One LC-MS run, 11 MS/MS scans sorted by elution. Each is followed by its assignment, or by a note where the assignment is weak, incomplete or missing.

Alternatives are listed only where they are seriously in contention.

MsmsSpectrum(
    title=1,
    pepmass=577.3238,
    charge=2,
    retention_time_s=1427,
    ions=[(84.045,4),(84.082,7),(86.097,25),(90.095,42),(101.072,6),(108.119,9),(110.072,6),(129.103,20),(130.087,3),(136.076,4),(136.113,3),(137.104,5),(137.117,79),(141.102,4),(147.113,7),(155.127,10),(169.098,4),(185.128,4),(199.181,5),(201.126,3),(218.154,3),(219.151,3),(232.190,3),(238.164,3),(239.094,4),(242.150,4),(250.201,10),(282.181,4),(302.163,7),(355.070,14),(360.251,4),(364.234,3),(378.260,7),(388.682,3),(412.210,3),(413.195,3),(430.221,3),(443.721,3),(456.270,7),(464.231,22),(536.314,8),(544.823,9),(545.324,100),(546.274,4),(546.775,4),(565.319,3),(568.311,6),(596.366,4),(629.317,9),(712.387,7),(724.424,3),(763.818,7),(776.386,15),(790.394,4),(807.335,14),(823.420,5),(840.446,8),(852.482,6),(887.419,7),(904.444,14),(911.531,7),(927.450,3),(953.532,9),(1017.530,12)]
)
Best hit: K[Label:13C(6)15N(2)]LQFAQQM[Oxidation]K[Label:13C(6)15N(2)]
Match probability: 99%
Mods: a heavy SILAC label on K1, oxidation on M8 and a heavy SILAC label on K9; Precursor mass error: +3.0 ppm; Residues the ladder does not order: none
Fragment assignments: 155.127 (y1), 302.163 (y2), 430.221 (y3), 629.317 (y5), 776.386 (y6), 904.444 (y7), 1017.530 (y8), 250.201 (b2), 378.260 (b3), 596.366 (b5), 724.424 (b6), 852.482 (b7), 137.117 (y1-H2O), 238.164 (y2-CH4SO), 412.210 (y3-H2O), 413.195 (y3-NH3), 565.319 (y5-CH4SO), 712.387 (y6-CH4SO), 840.446 (y7-CH4SO), 887.419 (y7-NH3), 953.532 (y8-CH4SO), 232.190 (b2-H2O), 360.251 (b3-H2O), 545.324 (prec-CH4SO^2), 84.045 (imm(Q-NH3)), 86.097 (imm(L/I)), 101.072 (imm(Q))

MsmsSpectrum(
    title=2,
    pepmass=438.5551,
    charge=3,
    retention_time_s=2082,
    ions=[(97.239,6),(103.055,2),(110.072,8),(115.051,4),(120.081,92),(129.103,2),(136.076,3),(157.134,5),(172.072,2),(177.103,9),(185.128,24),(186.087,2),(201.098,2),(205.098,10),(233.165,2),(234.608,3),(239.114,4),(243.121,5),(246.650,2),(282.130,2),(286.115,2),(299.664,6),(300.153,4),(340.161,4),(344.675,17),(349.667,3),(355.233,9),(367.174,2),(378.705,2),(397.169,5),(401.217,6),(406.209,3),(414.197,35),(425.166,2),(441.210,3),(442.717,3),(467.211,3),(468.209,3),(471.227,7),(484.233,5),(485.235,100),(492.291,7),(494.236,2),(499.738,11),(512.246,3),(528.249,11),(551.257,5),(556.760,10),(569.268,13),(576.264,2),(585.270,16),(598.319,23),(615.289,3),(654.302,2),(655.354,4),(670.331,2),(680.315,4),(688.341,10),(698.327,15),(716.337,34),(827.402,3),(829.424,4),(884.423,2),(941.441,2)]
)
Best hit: TTHTAGFLANDR[Label:13C(6)15N(4)]
Match probability: 99%
Mods: a heavy SILAC label on R12; Precursor mass error: +2.7 ppm; Residues the ladder does not order: T1-H3
Fragment assignments: 185.128 (y1), 300.153 (y2), 414.197 (y3), 485.235 (y4), 243.121 (y4^2), 598.319 (y5), 299.664 (y5^2), 340.161 (b3), 441.210 (b4), 512.246 (b5), 569.268 (b6), 716.337 (b7), 829.424 (b8), 397.169 (y3-NH3), 468.209 (y4-NH3), 234.608 (y4-NH3^2), 494.236 (b5-H2O), 551.257 (b6-H2O), 698.327 (b7-H2O), 349.667 (b7-H2O^2), 406.209 (b8-H2O^2), 556.760 (b11-NH3^2), 688.341 (a7), 177.103 (int GF-CO), 186.087 (int AN), 205.098 (int GF), 239.114 (int TH), 367.174 (int HTAG), 110.072 (imm(H)), 120.081 (imm(F))

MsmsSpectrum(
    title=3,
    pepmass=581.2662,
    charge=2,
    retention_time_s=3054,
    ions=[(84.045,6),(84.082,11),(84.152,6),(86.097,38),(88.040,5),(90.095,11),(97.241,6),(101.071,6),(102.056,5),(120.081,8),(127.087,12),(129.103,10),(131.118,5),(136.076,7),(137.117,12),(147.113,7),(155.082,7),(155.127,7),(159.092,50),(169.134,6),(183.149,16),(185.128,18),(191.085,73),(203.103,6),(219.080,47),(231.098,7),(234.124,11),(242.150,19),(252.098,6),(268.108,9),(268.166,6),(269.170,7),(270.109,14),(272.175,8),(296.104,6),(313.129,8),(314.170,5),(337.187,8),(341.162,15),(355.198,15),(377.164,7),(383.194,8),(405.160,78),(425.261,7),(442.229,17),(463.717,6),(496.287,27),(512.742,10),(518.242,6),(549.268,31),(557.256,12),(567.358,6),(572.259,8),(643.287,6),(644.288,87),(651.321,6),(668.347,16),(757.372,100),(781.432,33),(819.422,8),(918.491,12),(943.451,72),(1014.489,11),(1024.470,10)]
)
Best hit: M[Oxidation]AWLSDQER[Label:13C(6)15N(4)]
Match probability: 99%
Mods: oxidation on M1 and a heavy SILAC label on R9; Precursor mass error: +1.6 ppm; Residues the ladder does not order: none
Fragment assignments: 185.128 (y1), 314.170 (y2), 442.229 (y3), 557.256 (y4), 644.288 (y5), 757.372 (y6), 943.451 (y7), 1014.489 (y8), 219.080 (b2), 405.160 (b3), 518.242 (b4), 463.717 (y7-NH3^2), 155.082 (b2-CH4SO), 341.162 (b3-CH4SO), 191.085 (a2), 377.164 (a3), 549.268 (prec-CH4SO^2), 572.259 (prec-H2O^2), 84.045 (imm(E-H2O)), 86.097 (imm(L/I)), 88.040 (imm(D)), 101.071 (imm(Q)), 102.056 (imm(E)), 159.092 (imm(W))

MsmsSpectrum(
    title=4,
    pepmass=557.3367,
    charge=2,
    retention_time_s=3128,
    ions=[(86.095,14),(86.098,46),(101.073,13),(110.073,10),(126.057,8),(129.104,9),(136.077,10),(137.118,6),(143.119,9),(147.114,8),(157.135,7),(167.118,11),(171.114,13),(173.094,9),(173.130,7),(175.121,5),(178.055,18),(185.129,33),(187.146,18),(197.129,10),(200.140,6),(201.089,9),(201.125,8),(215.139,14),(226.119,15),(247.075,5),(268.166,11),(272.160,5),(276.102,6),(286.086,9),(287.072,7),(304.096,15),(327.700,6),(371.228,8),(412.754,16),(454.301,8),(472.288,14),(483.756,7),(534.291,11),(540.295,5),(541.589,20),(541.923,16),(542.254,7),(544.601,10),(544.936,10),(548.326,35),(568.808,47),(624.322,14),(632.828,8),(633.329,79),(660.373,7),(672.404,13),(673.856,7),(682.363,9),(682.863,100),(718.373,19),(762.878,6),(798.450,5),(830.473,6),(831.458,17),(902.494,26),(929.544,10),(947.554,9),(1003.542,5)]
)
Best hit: R[Label:13C(6)15N(4)]GPLPEVAVR[Label:13C(6)15N(4)]
Match probability: 35%
Fragment assignments: 185.129 (y1), 454.301 (y4), 947.554 (y9), 660.373 (b6), 830.473 (b8), 929.544 (b9), 167.118 (y1-H2O), 548.326 (prec-H2O^2), 86.095 (imm(L/I))

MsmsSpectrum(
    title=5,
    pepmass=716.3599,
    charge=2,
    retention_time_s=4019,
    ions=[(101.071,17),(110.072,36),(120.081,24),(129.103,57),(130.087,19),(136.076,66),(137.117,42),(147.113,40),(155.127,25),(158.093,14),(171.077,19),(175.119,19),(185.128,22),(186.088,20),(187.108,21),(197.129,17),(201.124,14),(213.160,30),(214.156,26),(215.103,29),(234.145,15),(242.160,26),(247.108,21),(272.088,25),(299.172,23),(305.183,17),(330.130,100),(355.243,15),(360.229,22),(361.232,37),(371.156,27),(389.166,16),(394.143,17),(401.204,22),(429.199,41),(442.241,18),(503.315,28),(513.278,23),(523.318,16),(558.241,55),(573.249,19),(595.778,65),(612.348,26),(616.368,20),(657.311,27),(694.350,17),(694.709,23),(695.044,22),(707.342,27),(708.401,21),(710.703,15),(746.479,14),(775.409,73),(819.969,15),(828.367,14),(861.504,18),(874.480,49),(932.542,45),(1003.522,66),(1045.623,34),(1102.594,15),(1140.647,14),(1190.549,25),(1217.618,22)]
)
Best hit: [Delta:H(2)C(2)]-TSDVEVYVASAHK
Match probability: 90%
Mods: an acetaldehyde adduct on the N-terminus; Precursor mass error: +0.8 ppm; Residues the ladder does not order: T1-S2, S10-H12
Fragment assignments: 147.113 (y1), 442.241 (y4), 513.278 (y5), 612.348 (y6), 775.409 (y7), 874.480 (y8), 1003.522 (y9), 1102.594 (y10), 1217.618 (y11), 215.103 (b2), 330.130 (b3), 429.199 (b4), 558.241 (b5), 657.311 (b6), 129.103 (y1-H2O), 130.087 (y1-NH3), 187.108 (a2), 401.204 (a4), 110.072 (imm(H)), 136.076 (imm(Y))

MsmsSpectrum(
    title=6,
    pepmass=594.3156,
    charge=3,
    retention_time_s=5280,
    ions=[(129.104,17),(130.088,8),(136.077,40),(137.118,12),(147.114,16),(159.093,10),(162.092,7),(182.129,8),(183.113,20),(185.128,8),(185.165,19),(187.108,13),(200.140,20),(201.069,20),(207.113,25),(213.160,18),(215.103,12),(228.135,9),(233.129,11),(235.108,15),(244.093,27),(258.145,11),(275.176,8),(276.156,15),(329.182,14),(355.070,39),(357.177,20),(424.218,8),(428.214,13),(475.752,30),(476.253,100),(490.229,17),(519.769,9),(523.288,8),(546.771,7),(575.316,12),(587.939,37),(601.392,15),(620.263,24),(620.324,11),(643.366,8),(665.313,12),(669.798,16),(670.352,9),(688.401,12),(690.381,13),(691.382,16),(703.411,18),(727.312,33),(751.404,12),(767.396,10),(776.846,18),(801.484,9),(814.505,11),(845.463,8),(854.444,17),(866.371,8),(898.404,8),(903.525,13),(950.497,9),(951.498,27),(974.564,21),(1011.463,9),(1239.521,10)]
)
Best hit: DRQQHWQLLGEITR at M+1
Match probability: 75%
Fragment assignments: 575.316 (y5), 688.401 (y6), 801.484 (y7), 665.313 (b5), 490.229 (b7^2), 546.771 (b8^2), 159.093 (imm(W))

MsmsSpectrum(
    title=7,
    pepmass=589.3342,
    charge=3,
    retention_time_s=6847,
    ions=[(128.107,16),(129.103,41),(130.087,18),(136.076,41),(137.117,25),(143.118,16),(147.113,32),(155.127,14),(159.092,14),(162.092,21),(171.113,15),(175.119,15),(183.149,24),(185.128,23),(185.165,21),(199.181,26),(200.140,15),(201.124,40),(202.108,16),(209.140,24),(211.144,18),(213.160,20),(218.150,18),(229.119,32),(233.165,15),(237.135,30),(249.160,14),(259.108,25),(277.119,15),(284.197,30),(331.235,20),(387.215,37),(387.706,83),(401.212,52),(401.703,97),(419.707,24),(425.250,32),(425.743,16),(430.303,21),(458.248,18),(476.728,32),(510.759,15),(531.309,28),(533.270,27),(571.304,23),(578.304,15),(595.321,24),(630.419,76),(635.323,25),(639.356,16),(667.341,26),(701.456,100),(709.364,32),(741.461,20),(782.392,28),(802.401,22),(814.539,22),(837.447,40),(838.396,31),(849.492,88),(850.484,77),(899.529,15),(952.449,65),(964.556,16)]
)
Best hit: [Acetyl]-LRGPENENLASIVLAK
Match probability: 70%
Fragment assignments: 147.113 (y1), 218.150 (y2), 331.235 (y3), 430.303 (y4), 630.419 (y6), 701.456 (y7), 814.539 (y8), 595.321 (b5), 709.364 (b6), 419.707 (b7^2), 952.449 (b8), 476.728 (b8^2), 533.270 (b9^2), 129.103 (y1-H2O), 130.087 (y1-NH3), 200.140 (y2-H2O), 201.124 (y2-NH3), 128.107 (a1), 284.197 (int VLA)

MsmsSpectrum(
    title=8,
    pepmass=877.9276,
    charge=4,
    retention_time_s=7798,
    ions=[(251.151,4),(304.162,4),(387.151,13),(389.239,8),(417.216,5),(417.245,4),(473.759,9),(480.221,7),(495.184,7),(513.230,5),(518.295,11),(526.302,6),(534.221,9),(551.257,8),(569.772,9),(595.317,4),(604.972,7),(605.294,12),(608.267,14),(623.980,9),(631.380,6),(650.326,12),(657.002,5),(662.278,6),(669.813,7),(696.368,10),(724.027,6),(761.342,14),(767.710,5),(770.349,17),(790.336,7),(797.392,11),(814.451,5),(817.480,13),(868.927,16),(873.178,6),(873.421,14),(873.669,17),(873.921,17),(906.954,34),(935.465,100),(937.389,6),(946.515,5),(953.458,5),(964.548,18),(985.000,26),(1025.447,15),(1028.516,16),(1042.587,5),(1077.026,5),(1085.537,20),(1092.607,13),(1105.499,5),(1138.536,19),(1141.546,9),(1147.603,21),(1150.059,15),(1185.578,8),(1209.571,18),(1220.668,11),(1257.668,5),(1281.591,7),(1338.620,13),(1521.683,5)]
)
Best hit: DNLHAVFC[Nethylmaleimide]LAENSVGPNATRPDDIHTLYSGR at M+1
Match probability: 99%
Mods: N-ethylmaleimide on C8; Residues the ladder does not order: D1-H4, P16-D23, L27-R31
Fragment assignments: 595.317 (y5), 696.368 (y6), 417.216 (y7^2), 946.515 (y8), 473.759 (y8^2), 906.954 (y16^2), 604.972 (y16^3), 935.465 (y17^2), 623.980 (y17^3), 985.000 (y18^2), 657.002 (y18^3), 1028.516 (y19^2), 1085.537 (y20^2), 724.027 (y20^3), 1150.059 (y21^2), 1185.578 (y22^2), 953.458 (y25^3), 480.221 (b4), 551.257 (b5), 650.326 (b6), 797.392 (b7), 1025.447 (b8), 513.230 (b8^2), 1138.536 (b9), 569.772 (b9^2), 1209.571 (b10), 605.294 (b10^2), 1338.620 (b11), 669.813 (b11^2), 770.349 (b13^2), 1281.591 (b23^2), 1077.026 (y20-NH3^2), 1141.546 (y21-NH3^2), 1521.683 (b13-H2O), 761.342 (b13-H2O^2), 873.178 (prec-H2O^4), 873.421 (prec-NH3^4), 251.151 (int LH), 873.669 (prec-NH3^4 isotope), 873.921 (prec-NH3^4 2nd isotope)

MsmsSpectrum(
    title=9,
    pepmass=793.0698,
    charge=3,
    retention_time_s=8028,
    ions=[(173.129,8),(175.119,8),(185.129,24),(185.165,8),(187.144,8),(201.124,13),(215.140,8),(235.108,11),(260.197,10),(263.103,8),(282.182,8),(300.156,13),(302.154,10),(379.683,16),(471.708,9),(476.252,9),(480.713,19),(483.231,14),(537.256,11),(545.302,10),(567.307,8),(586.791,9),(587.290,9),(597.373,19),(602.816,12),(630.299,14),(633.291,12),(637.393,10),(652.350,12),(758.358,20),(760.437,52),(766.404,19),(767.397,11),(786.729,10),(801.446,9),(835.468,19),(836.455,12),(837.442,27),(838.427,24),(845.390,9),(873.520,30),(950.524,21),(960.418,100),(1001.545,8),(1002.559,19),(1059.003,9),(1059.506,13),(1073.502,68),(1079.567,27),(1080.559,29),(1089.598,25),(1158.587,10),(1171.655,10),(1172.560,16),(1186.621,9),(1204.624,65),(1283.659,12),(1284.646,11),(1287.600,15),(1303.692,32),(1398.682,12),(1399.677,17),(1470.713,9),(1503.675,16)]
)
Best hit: not identified

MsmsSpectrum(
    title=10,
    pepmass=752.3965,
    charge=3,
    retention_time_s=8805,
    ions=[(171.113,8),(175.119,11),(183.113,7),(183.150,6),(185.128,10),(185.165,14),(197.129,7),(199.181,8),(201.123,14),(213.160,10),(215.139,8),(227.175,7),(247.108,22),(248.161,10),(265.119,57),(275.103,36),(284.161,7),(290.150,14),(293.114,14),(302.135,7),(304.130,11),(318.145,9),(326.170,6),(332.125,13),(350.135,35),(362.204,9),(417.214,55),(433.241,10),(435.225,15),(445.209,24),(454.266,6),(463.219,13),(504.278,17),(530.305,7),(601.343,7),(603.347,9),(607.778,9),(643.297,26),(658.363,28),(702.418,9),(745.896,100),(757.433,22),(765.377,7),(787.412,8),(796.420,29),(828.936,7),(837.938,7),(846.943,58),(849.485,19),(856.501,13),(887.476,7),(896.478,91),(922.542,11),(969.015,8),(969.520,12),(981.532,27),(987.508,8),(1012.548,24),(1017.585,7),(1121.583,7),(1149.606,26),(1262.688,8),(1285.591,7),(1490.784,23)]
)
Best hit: EYGIVTTPMLHYFVVAANTK at M+1
Match probability: 99%
Mods: none; Residues the ladder does not order: E1-Y2, P8-M9, T19-K20
Fragment assignments: 248.161 (y2), 362.204 (y3), 433.241 (y4), 504.278 (y5), 603.347 (y6), 702.418 (y7), 849.485 (y8), 1012.548 (y9), 1149.606 (y10), 1262.688 (y11), 1490.784 (y13), 745.896 (y13^2), 796.420 (y14^2), 846.943 (y15^2), 896.478 (y16^2), 981.532 (y18^2), 293.114 (b2), 350.135 (b3), 463.219 (b4), 787.412 (y14-H2O^2), 837.938 (y15-H2O^2), 887.476 (y16-H2O^2), 275.103 (b2-H2O), 332.125 (b3-H2O), 445.209 (b4-H2O), 265.119 (a2), 435.225 (a4), 171.113 (int GI), 183.113 (int VT-H2O), 185.165 (int IV-CO), 201.123 (int VT), 213.160 (int IV)

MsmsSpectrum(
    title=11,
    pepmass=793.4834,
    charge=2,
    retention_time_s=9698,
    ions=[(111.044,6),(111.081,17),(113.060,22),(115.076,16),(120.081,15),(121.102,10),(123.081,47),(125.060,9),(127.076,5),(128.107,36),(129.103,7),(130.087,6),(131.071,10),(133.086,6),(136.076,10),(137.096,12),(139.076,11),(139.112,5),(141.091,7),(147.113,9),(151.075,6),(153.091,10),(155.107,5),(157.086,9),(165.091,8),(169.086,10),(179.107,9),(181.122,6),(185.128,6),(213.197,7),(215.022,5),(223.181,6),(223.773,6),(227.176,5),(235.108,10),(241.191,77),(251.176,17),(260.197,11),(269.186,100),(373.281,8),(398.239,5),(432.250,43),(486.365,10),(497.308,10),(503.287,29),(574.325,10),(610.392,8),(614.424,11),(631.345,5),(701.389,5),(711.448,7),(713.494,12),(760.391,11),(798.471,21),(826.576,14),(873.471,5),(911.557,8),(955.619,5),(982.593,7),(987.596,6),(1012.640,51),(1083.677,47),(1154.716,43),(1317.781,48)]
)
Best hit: [Acetyl]-ILYAAGELVQLLIK
Match probability: 85%
Mods: acetylation on the N-terminus; Precursor mass error: +2.0 ppm; Residues the ladder does not order: I1-L2
Fragment assignments: 147.113 (y1), 260.197 (y2), 373.281 (y3), 486.365 (y4), 614.424 (y5), 713.494 (y6), 826.576 (y7), 955.619 (y8), 1012.640 (y9), 1083.677 (y10), 1154.716 (y11), 1317.781 (y12), 269.186 (b2), 432.250 (b3), 503.287 (b4), 574.325 (b5), 631.345 (b6), 760.391 (b7), 873.471 (b8), 129.103 (y1-H2O), 130.087 (y1-NH3), 251.176 (b2-H2O), 128.107 (a1), 241.191 (a2), 227.176 (int LL), 235.108 (int YA), 136.076 (imm(Y))

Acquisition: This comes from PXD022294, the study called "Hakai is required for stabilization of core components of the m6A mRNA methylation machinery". The sample under study is from Drosophila melanogaster. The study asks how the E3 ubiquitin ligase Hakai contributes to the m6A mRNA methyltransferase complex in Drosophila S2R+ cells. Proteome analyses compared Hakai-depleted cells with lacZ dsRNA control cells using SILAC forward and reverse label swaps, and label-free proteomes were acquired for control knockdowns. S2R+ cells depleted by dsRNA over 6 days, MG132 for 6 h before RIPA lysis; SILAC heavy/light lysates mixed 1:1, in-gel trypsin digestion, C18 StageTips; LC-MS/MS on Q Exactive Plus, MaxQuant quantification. Experimental condition: strain: S2R+; material: cells; silac mix: Hakai knockdown (heavy) vs lacZ control knockdown (light), forward. For digestion, trypsin was used. Setup: Q Exactive Plus, HCD.